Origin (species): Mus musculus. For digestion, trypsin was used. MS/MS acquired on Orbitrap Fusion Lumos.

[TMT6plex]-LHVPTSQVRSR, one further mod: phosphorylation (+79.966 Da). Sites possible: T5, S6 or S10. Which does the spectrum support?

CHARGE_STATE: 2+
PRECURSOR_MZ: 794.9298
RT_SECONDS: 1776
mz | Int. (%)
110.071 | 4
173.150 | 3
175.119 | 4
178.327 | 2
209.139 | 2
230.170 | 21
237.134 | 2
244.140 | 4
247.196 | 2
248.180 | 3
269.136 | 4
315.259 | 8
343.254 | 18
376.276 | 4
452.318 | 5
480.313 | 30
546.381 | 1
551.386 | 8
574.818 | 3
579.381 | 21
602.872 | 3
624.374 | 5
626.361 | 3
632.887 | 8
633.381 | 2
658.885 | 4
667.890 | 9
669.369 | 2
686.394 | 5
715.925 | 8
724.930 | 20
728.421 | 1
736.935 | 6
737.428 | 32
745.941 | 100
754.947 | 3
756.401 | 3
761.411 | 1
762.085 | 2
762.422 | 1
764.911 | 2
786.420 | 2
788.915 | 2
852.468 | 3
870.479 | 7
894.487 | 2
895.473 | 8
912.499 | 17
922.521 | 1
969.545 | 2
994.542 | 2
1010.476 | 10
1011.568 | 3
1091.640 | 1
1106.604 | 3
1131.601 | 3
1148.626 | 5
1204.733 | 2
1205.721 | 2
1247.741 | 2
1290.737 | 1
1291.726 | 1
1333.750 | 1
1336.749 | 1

The site is S10, and the peptide is written [TMT6plex]-LHVPTSQVRS[Phospho]R. Ion(s) b9++ at 624.374, b8 at 1091.640 and b9 at 1247.741: match for S10, no match for S6. S10, not T5, is consistent with b9++ at 624.374, b8 at 1091.640 and b9 at 1247.741.

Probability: 99%
Marked peaks:
175.119  y1
1010.476  y8
343.254  b1
480.313  b2
579.381  b3
1091.640  b8
1247.741  b9
624.374  b9++
244.140  y2-H3PO4
912.499  y8-H3PO4
1011.568  y9-H3PO4
1148.626  y10-H3PO4
574.818  y10-H3PO4++
658.885  b10-H3PO4++
315.259  a1
452.318  a2
551.386  a3
745.941  precursor-H3PO4++
786.420  precursor-NH3++
209.139  internal HV-CO
237.134  internal HV
669.369  internal PTSQVR
110.071  Imm-H
230.170  whole tag